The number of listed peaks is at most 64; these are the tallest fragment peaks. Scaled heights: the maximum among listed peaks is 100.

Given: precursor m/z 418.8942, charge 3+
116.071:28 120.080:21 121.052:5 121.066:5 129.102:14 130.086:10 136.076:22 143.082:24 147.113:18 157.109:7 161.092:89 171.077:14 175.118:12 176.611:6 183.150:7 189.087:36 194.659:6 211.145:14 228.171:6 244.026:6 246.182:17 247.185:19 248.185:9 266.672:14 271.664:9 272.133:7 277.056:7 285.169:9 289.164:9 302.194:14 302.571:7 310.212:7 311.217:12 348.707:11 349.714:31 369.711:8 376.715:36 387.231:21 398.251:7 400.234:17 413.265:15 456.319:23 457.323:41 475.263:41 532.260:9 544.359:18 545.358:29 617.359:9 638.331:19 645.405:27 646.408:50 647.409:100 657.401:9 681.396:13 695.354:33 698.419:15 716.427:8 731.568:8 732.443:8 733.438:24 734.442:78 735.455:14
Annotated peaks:
m/z 120.080: Imm-F
m/z 136.076: Imm-Y
m/z 157.109: y1-H2O
m/z 175.118: y1
m/z 271.664: b4-H2O 2+
m/z 285.169: b2
m/z 289.164: y2
m/z 413.265: b3
m/z 475.263: y4
m/z 617.359: b5
m/z 638.331: y5
m/z 695.354: y6
ID: RQKFGYSVNR
P(correct): 99%
Modified residues: none
Formula: C55H87N19O15
Calculated monoisotopic mass: 1253.6629 Da
Error: -1.7 ppm
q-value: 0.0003
From protein: Nucleolar protein 16 (NOP16, Q9Y3C1)
Residues: 10-19
Precursor neutral mass: 1253.661 Da

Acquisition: The material is from Homo sapiens. The sample: strain: HAP1; material: cells; genotype: ADO knockout, transfected with JUNB-FLAG plasmid; health: chronic myelogenous leukemia derived cell line; treatment: non-targeting control siRNA; dose: 25 nM siRNA; medium: IMDM; extract: JUNB-FLAG immunoprecipitation (Flag-Trap), Arg-C digest. The peptide ions were fragmented by HCD; the mass spectrometer was Orbitrap Eclipse.